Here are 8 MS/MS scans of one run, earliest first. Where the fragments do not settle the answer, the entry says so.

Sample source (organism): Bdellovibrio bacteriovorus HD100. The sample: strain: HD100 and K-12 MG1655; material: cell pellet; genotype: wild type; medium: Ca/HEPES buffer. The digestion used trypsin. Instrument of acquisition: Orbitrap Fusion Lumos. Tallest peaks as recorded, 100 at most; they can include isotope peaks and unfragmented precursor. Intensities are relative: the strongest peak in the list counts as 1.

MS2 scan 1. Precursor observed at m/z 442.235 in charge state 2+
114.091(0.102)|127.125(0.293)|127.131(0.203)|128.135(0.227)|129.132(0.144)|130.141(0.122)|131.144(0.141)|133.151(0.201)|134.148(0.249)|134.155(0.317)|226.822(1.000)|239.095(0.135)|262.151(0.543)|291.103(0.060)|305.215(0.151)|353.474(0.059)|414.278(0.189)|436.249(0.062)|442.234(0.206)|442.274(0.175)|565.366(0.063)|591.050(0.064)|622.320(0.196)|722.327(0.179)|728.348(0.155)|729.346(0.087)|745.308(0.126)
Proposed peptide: no confident match

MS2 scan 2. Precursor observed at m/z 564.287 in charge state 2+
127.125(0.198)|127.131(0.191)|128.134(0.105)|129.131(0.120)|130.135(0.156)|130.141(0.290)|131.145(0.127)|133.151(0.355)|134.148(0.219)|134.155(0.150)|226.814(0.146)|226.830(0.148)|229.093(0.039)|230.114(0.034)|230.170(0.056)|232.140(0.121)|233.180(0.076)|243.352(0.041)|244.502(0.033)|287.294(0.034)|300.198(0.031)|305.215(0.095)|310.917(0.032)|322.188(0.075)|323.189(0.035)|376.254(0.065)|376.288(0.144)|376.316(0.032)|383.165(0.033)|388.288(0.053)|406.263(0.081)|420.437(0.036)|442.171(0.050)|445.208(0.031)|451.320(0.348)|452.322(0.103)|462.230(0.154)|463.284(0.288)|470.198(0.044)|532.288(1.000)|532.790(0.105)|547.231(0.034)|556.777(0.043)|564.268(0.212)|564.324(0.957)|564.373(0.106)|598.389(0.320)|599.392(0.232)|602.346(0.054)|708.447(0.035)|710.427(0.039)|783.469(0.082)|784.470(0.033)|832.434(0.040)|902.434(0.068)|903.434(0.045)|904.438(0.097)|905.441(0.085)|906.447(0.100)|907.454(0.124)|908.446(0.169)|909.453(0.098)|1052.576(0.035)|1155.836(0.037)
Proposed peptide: not identified

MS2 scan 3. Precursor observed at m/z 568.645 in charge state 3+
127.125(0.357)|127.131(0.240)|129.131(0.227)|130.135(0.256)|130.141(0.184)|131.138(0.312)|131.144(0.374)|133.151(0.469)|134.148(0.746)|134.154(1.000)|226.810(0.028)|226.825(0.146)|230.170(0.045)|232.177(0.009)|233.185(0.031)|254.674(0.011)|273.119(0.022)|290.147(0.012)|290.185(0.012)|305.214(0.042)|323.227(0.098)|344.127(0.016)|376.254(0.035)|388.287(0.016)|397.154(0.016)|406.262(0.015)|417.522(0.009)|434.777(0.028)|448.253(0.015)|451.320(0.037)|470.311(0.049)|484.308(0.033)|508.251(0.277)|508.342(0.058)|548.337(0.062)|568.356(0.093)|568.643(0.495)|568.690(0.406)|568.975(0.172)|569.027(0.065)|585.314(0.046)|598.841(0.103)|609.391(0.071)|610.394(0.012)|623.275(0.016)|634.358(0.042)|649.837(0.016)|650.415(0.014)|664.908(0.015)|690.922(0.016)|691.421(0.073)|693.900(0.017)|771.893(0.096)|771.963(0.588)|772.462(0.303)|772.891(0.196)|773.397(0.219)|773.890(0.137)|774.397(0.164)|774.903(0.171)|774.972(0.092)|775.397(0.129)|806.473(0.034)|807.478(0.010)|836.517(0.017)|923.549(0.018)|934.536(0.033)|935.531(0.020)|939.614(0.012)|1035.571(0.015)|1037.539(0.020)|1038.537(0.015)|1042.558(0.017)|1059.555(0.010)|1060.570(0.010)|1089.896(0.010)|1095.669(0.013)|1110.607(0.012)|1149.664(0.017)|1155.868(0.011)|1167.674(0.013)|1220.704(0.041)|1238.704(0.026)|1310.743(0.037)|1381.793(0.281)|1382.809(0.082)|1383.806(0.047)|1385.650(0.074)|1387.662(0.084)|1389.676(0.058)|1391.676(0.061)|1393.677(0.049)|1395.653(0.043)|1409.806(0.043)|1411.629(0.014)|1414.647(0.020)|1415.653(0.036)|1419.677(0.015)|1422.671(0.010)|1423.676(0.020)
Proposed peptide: [TMTpro]-TEGGK[TMTpro]DAFDR (0.85)
Ions assigned:
127.125: tag reporter
127.131: tag reporter
129.131: tag reporter
130.135: tag reporter
130.141: tag reporter
131.138: tag reporter
131.144: tag reporter
133.151: tag reporter
134.148: tag reporter
134.154: tag reporter
273.119: y(2)-NH3+
290.147: y(2)+
305.214: tag ion
406.262: b(1)+
508.251: y(4)+
568.643: p+++
568.975: p+++ 13C
585.314: y(8)++
598.841: b(6)++
623.275: y(5)+
634.358: b(7)++
649.837: y(9)++

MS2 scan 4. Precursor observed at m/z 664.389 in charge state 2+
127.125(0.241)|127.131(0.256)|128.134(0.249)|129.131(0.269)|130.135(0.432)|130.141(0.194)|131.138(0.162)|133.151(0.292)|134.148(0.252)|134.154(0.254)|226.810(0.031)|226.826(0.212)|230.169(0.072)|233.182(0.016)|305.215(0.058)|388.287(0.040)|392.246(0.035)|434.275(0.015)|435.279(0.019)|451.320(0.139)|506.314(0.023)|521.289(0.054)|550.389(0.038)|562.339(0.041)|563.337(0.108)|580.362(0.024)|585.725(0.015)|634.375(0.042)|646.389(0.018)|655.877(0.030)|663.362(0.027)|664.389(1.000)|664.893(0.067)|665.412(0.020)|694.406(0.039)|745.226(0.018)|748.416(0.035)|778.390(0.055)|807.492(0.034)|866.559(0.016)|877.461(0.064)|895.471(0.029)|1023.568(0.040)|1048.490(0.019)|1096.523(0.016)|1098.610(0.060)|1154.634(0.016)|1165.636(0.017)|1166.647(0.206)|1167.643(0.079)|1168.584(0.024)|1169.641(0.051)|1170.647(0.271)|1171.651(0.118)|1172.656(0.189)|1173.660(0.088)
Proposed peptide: no confident match

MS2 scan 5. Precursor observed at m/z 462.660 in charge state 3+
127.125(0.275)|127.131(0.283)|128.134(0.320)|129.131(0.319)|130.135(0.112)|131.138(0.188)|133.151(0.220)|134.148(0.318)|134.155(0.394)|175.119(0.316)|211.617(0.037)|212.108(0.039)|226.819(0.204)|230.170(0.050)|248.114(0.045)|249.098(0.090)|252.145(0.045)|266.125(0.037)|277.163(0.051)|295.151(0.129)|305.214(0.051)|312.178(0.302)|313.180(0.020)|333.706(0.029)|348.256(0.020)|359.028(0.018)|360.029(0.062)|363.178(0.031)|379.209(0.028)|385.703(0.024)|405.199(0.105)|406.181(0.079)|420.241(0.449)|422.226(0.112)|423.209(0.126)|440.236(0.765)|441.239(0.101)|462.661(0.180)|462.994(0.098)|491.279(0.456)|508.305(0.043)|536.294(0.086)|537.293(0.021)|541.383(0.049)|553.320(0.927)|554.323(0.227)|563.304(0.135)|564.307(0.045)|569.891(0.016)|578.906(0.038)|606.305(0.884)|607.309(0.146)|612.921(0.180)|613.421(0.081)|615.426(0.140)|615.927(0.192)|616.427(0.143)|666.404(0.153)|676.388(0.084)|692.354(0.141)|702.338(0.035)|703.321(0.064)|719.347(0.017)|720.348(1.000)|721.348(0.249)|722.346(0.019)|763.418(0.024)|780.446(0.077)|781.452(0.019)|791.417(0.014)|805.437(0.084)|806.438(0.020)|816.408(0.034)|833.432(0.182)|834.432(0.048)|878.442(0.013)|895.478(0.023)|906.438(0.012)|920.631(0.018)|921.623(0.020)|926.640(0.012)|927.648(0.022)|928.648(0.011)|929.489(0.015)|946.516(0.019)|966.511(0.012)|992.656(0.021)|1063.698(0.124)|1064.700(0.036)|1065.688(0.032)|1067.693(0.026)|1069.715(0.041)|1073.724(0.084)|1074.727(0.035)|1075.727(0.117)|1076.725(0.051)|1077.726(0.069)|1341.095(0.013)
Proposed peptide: unidentified
A peptide near this m/z would explain some peaks: [TMTpro]-DADNLLQHR, charge 3, m/z 462.59; its peaks: y(1)+ 175.119, y(2)+ 312.178, y(3)+ 440.236, b(2)+ 491.279, y(4)+ 553.320, b(3)+ 606.305, y(5)+ 666.404, b(4)+ 720.348, y(6)+ 780.446, b(5)+ 833.432, y(7)+ 895.478, b(6)+ 946.516, y(8)+ 966.511

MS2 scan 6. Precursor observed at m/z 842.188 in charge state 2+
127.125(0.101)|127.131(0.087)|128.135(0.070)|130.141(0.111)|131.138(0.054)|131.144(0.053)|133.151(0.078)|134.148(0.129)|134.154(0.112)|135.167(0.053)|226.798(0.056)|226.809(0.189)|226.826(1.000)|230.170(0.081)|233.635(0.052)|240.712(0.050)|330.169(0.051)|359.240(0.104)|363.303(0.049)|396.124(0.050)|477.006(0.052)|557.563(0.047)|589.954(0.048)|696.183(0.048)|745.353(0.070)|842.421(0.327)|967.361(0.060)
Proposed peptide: no reliable match

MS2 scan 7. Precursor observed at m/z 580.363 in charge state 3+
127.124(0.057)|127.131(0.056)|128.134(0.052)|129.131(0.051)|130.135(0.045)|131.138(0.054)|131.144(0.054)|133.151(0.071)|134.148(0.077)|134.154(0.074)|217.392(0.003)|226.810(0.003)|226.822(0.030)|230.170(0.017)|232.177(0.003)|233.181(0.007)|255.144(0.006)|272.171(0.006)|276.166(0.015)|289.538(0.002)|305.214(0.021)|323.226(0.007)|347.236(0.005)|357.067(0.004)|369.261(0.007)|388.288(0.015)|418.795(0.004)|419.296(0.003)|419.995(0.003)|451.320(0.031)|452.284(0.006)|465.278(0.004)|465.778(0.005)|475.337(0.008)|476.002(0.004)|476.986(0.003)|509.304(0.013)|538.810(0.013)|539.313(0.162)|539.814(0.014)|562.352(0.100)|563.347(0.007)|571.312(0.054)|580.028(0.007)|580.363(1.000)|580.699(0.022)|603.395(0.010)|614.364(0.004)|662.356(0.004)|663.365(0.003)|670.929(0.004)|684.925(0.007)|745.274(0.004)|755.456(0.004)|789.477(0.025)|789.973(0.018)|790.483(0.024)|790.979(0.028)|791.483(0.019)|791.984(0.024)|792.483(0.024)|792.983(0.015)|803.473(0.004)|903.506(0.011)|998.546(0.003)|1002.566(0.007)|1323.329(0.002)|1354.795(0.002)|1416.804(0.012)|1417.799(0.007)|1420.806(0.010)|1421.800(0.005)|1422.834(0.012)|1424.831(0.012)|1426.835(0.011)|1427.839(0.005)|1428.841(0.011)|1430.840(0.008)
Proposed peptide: [TMTpro]-K[TMTpro]VIQQYVPR (0.85)
Ions assigned:
127.124: tag reporter
127.131: tag reporter
128.134: tag reporter
129.131: tag reporter
130.135: tag reporter
131.138: tag reporter
131.144: tag reporter
133.151: tag reporter
134.148: tag reporter
134.154: tag reporter
255.144: y(2)-NH3+
272.171: y(2)+
305.214: tag ion
369.261: b(1)++
418.795: b(2)++
419.296: b(2)++ 13C
475.337: b(3)++
580.363: p+++
580.699: p+++ 13C
603.395: b(5)++
662.356: y(5)+
663.365: y(5)+ 13C
684.925: b(6)++
903.506: y(7)+
1002.566: y(8)+

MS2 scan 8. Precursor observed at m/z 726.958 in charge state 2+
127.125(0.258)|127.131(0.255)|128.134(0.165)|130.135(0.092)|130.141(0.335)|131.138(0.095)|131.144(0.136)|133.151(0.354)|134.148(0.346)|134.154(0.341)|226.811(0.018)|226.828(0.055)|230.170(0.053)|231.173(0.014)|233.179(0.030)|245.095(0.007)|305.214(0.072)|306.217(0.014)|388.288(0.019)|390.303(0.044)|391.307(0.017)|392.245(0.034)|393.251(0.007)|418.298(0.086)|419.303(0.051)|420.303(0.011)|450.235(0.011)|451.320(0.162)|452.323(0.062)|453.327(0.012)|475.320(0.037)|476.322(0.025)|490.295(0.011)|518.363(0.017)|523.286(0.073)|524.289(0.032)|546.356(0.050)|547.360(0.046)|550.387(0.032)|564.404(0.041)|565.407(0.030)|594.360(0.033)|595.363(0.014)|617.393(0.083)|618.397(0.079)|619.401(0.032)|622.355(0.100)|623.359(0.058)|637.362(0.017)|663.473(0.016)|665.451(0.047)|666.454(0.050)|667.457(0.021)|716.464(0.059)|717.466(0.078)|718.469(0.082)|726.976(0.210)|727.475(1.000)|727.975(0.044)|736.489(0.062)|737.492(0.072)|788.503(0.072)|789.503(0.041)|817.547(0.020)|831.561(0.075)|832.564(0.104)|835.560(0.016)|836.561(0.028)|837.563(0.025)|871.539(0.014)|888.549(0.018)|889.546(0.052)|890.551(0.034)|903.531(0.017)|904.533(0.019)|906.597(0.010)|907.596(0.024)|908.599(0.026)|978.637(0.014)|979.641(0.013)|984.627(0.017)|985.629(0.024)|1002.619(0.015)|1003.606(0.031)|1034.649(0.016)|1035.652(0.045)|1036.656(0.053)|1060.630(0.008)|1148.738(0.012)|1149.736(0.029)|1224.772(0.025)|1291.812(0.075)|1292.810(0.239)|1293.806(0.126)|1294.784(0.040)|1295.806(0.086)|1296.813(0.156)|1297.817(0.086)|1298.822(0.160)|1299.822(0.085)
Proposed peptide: [TMTpro]-SMVPALVK[TMTpro] (0.75)
Ions assigned:
127.125: tag reporter
127.131: tag reporter
128.134: tag reporter
130.135: tag reporter
130.141: tag reporter
131.138: tag reporter
131.144: tag reporter
133.151: tag reporter
134.148: tag reporter
134.154: tag reporter
305.214: tag ion
306.217: tag ion 13C
392.245: b(1)+
393.251: b(1)+ 13C
451.320: y(1)+
452.323: y(1)+ 13C
453.327: y(1)+ 13C2
523.286: b(2)+
524.289: b(2)+ 13C
550.387: y(2)+
594.360: a(3)+
595.363: a(3)+ 13C
622.355: b(3)+
623.359: b(3)+ 13C
663.473: y(3)+
831.561: y(5)+
903.531: b(6)+
904.533: b(6)+ 13C
Another precursor seems to contribute: [TMTpro]-LGAAVATLK[TMTpro], charge 2, m/z 726.47; its peaks: b(2)+ 475.320, b(3)+ 546.356, y(2)+ 564.404, b(4)+ 617.393, y(3)+ 665.451, b(5)+ 716.464, y(4)+ 736.489, y(5)+ 835.560, b(7)+ 888.549, y(6)+ 906.597, y(8)+ 1034.649